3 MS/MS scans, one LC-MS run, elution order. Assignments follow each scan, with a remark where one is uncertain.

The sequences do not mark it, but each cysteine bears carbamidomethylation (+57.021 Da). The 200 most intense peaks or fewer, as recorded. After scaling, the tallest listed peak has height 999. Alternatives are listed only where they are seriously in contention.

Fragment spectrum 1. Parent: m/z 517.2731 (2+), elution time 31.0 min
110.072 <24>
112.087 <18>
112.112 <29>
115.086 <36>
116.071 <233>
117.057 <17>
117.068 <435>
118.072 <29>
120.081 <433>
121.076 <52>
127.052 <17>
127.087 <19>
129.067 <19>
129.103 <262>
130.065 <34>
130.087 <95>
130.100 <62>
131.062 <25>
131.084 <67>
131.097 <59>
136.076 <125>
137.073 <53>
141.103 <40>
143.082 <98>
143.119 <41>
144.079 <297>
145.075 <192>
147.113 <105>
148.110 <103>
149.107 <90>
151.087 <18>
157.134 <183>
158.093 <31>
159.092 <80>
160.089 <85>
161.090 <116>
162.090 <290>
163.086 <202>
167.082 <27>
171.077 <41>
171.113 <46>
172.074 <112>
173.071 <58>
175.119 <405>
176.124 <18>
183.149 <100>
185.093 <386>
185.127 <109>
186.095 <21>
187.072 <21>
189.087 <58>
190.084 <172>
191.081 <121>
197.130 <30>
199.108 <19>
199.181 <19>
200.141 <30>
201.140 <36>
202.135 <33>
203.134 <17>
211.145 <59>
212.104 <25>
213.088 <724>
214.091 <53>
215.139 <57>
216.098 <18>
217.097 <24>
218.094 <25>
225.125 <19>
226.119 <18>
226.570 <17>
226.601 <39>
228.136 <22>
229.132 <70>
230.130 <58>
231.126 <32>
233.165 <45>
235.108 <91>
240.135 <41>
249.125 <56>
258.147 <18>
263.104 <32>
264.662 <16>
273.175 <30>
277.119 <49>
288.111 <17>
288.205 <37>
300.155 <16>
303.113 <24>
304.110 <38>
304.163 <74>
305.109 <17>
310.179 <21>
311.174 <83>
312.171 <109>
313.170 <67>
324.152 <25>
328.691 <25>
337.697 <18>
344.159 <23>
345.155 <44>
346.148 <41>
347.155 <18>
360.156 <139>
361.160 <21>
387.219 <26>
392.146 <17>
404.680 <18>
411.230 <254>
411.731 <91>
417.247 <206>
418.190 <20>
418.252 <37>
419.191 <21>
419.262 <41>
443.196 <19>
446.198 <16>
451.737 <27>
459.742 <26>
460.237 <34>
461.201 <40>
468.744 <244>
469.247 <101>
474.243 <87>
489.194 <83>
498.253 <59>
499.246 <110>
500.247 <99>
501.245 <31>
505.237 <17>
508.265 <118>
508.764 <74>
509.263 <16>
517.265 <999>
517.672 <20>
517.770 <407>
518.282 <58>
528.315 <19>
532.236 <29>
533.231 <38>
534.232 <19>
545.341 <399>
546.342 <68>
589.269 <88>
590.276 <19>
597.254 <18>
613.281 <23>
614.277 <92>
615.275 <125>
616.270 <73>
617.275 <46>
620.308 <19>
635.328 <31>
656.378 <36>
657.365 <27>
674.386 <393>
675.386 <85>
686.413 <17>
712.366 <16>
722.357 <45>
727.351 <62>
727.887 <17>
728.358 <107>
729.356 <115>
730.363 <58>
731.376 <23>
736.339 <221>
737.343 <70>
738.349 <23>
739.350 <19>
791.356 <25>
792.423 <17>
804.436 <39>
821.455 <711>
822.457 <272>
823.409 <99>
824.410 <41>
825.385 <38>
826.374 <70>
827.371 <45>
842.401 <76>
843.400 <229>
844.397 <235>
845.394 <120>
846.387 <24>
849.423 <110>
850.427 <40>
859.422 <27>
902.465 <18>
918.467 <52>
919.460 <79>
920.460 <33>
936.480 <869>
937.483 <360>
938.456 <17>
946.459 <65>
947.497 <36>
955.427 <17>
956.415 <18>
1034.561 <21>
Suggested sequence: PDFEKLER
Reliability: 99%
Cleavages seen: 7 of 7
Order not shown by the fragments: none
Interpreted peaks: y_1 +R at 175.119, y_2 +E at 304.163, y_3 +L at 417.247, y_4 +K at 545.341, y_4++ at 273.175, y_5 +E at 674.386, y_5++ at 337.697, y_6 +F at 821.455, y_6++ at 411.230, y_7 +D at 936.480, y_7++ at 468.744, b_2 +PD at 213.088, b_3 +F at 360.156, b_4 +E at 489.194, b_7 +KLE at 859.422, y_1-NH3 at 158.093, y_4-NH3 at 528.315, y_4-NH3++ at 264.662, y_5-H2O at 656.378, y_5-NH3 at 657.365, y_5-H2O++ at 328.691, y_7-H2O at 918.467, y_7-NH3 at 919.460, y_7-H2O++ at 459.742, b_6-H2O at 712.366, b_7-NH3 at 842.401, a_2 at 185.093, a_4 at 461.201, precursor-H2O++ at 508.265, internal DF-CO at 235.108, internal EK-H2O at 240.135, internal FE-CO at 249.125, internal EK at 258.147, internal DF at 263.104, internal FE at 277.119, internal DFE at 392.146, imm. R-NH3 at 112.087, imm. F at 120.081, y_1 13C at 176.124, a_2 13C at 186.095, b_2 13C at 214.091, b_3 13C at 361.160, y_6++ 13C at 411.731, y_3 13C at 418.252, y_7++ 13C at 469.247, precursor-H2O++ 13C at 508.764, precursor-H2O++ 13C2 at 509.263, y_4 13C at 546.342, y_5 13C at 675.386, y_6 13C at 822.457, y_7-NH3 13C at 920.460, y_7 13C at 937.483

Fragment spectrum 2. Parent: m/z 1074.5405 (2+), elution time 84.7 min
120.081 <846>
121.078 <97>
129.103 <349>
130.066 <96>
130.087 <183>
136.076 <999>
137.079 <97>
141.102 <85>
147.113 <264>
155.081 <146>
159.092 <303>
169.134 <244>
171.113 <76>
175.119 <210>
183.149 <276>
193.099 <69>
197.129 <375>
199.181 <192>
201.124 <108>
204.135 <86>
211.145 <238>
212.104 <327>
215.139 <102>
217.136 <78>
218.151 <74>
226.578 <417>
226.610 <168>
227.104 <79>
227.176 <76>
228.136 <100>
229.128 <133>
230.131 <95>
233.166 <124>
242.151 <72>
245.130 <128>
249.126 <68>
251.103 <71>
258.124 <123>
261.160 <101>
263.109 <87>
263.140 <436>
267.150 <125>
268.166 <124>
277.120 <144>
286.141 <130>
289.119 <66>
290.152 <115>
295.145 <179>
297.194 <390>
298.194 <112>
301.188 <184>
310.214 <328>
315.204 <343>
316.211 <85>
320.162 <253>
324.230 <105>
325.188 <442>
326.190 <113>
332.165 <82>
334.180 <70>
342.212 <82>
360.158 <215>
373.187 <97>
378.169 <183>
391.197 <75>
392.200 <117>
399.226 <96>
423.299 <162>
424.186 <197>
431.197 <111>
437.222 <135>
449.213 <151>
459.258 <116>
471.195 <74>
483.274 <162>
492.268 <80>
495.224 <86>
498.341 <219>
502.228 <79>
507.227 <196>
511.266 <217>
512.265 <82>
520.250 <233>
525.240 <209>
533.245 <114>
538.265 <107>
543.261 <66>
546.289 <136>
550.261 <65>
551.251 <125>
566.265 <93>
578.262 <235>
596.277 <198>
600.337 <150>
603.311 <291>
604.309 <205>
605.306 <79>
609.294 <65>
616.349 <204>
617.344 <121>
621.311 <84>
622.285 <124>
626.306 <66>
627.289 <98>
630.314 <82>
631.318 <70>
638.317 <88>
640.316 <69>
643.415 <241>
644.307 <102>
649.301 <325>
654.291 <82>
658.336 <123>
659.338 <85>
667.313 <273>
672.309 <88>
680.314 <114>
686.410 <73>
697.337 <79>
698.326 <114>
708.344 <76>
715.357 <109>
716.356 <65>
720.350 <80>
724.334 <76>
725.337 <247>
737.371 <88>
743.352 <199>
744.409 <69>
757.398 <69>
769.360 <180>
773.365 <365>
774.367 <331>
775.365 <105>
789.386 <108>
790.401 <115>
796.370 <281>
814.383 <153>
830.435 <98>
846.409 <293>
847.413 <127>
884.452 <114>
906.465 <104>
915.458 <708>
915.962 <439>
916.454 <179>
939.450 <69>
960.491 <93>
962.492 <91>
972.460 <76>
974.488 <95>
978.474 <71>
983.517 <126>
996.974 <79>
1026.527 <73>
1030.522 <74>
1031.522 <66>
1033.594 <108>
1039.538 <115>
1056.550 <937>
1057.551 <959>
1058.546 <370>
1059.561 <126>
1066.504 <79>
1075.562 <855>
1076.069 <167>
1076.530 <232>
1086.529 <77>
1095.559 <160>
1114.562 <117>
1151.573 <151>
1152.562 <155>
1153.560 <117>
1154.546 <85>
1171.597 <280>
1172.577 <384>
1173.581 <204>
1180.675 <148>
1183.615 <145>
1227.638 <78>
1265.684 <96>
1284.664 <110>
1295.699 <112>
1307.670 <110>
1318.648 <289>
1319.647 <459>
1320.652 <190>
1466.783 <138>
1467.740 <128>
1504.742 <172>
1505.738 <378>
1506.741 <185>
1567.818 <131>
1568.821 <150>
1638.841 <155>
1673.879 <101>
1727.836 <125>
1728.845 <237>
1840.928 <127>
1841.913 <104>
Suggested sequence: VGYPGGLWFDPLGWGSGSPAK
Reliability: 98%
Cleavages seen: 11 of 20
Order not shown by the fragments: V1-Y3, P4-W8, F9-D10, P11-L12, G17-S18
Interpreted peaks: y_1 +K at 147.113, y_2 +A at 218.151, y_3 +P at 315.204, y_5 +GS at 459.258, y_6 +S at 546.289, y_7 +G at 603.311, y_8 +W at 789.386, y_9 +G at 846.409, y_11 +PL at 1056.550, y_13 +FD at 1318.648, b_3 +VGY at 320.162, y_1-NH3 at 130.087, y_2-NH3 at 201.124, y_3-H2O at 297.194, y_12-NH3 at 1154.546, a_2 at 129.103, internal PGG at 212.104, internal GGL at 228.136, internal PLG at 268.166, internal PGGL at 325.188, internal FDP at 360.158, internal PGGLW at 511.266, internal PGGLWF at 658.336, imm. F at 120.081, imm. Y at 136.076, imm. W at 159.092, imm. Y 13C at 137.079, y_3-H2O 13C at 298.194, internal PGGL 13C at 326.190, internal PGGLW 13C at 512.265, internal PGGLWF 13C at 659.338, y_9 13C at 847.413, y_11 13C at 1057.551, y_11 13C2 at 1058.546, y_13 13C at 1319.647, y_13 13C2 at 1320.652

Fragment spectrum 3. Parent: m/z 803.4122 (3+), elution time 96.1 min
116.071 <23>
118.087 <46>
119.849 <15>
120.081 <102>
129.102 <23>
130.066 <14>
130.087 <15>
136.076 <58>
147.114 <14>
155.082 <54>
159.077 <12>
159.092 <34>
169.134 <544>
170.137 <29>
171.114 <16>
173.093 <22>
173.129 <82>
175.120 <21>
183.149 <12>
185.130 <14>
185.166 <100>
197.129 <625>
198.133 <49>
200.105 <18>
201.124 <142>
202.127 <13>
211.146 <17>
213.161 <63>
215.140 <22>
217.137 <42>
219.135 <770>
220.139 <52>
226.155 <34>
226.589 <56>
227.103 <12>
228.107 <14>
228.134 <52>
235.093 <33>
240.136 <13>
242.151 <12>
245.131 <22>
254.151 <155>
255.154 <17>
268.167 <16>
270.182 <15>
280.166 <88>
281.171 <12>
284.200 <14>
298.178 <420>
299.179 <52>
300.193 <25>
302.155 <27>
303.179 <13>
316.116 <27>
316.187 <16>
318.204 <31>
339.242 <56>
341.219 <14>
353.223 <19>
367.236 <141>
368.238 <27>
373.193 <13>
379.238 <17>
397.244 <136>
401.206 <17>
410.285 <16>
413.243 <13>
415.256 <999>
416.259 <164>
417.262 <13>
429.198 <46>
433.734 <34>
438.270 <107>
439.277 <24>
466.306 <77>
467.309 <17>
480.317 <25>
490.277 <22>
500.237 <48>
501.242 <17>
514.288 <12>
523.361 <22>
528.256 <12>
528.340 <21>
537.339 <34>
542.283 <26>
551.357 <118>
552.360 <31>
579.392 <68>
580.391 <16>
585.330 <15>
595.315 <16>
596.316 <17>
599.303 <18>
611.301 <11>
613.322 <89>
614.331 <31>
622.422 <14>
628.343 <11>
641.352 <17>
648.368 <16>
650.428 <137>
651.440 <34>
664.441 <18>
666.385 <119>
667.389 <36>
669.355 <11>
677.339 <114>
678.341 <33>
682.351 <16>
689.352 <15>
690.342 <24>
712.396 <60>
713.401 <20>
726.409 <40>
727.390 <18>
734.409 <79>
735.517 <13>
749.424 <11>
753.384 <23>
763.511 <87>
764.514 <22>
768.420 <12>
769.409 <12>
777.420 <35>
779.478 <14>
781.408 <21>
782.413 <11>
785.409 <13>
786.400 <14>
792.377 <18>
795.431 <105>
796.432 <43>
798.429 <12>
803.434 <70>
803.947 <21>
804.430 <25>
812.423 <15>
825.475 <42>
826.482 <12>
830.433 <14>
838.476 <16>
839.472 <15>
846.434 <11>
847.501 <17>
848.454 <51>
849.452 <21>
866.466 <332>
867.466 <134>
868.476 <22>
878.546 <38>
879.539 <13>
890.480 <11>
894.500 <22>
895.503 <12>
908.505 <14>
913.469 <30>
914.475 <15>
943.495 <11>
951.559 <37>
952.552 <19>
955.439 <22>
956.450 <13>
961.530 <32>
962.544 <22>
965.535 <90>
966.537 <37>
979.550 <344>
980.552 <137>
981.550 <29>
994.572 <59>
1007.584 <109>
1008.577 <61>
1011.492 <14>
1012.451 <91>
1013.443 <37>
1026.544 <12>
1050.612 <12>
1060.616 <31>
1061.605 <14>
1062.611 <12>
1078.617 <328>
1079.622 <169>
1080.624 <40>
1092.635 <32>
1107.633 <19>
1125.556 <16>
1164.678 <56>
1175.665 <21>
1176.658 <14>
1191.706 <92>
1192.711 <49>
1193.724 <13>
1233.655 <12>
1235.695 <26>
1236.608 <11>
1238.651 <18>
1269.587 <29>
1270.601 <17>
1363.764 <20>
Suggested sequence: INITDAAVDLLGSLGYDPNYGAR
Reliability: 50%
Competing matches: other (50%)
Interpreted peaks: y_1 +R at 175.120, y_3 +GA at 303.179, y_6 +PNY at 677.339, y_7 +D at 792.377, y_8 +Y at 955.439, y_9 +G at 1012.451, y_10 +L at 1125.556, y_12 +GS at 1269.587, b_2 +IN at 228.134, b_3 +I at 341.219, b_6 +TDA at 628.343, b_8 +AV at 798.429, b_9 +D at 913.469, b_10 +L at 1026.544, y_16-H2O++ at 846.434, b_6-NH3 at 611.301, b_7-NH3 at 682.351, b_8-NH3 at 781.408, imm. Y at 136.076, y_6 13C at 678.341, b_8-NH3 13C at 782.413, b_9 13C at 914.475, y_8 13C at 956.450, y_12 13C at 1270.601

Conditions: Species sampled: Arabidopsis thaliana. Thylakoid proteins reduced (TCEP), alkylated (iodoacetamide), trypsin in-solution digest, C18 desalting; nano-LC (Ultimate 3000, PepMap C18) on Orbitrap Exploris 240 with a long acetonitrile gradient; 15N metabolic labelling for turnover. Recorded for this sample: strain: Col-0; genotype: wild type; treatment: 15N metabolic labelling. Proteins were cut into peptides with trypsin. The fragmentation method was HCD, and the measurements were made on Orbitrap Exploris 240.